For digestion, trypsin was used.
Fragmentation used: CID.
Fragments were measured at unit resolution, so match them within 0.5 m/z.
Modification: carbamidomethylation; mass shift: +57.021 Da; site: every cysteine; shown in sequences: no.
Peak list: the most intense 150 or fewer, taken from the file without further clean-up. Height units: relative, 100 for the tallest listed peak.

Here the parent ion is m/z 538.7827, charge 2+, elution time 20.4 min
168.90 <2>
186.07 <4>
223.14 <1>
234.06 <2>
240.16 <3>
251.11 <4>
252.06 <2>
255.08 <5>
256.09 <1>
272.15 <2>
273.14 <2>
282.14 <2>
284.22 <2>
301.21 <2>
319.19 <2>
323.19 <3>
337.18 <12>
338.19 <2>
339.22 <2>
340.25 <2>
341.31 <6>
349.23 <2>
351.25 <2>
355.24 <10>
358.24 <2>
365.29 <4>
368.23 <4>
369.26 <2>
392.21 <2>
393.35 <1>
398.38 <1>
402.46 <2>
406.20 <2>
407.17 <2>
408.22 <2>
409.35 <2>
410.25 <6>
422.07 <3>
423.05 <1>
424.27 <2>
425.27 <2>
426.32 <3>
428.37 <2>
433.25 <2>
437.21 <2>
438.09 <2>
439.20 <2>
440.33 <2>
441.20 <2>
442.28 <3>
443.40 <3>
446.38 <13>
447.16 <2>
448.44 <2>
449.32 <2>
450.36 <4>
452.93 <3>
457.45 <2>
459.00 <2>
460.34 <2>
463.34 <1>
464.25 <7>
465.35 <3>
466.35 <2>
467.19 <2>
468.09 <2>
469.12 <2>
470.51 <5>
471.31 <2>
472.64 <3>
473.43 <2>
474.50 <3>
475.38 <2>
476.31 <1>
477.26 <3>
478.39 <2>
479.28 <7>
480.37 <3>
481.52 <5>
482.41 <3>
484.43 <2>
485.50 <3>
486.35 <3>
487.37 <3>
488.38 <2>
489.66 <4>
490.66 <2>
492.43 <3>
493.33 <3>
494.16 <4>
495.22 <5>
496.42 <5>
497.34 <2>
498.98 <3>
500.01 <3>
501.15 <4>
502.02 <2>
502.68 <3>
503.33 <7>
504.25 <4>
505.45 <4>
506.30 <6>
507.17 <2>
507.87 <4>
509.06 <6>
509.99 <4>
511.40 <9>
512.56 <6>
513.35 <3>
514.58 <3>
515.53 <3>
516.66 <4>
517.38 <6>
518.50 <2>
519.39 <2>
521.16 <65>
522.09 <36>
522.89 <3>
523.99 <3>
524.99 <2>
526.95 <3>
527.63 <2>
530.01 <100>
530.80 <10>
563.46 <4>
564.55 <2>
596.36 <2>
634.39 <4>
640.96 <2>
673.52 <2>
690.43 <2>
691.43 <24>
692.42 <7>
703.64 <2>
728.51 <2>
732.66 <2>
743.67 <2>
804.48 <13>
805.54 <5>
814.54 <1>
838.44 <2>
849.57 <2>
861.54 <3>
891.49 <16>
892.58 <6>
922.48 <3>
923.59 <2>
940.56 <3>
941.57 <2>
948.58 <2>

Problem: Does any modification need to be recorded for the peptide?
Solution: Yes, namely a heavy SILAC label on K11.

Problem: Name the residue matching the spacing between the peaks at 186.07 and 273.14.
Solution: The match is serine (S): gap 87.07, residue mass 87.03.

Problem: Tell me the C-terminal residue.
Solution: K (lysine).

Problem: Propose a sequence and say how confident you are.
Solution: {"GQSLGAVDGHK[+8.0142]": 0.99}

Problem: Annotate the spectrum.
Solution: [(186.07, "b2"), (255.08, "b3-H2O"), (273.14, "b3"), (337.18, "y7-H2O^2"), (349.23, "y3"), (368.23, "b4-H2O"), (425.27, "b5-H2O"), (446.38, "y9^2 or y4-H2O"), (464.25, "y4"), (530.01, "prec-H2O^2"), (634.39, "y6"), (691.43, "y7"), (692.42, "y7 M+1"), (804.48, "y8"), (805.54, "y8 M+1"), (891.49, "y9"), (892.58, "y9 M+1"), (922.48, "b10"), (923.59, "b10 M+1")]

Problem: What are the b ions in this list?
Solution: b2, b3 and b10.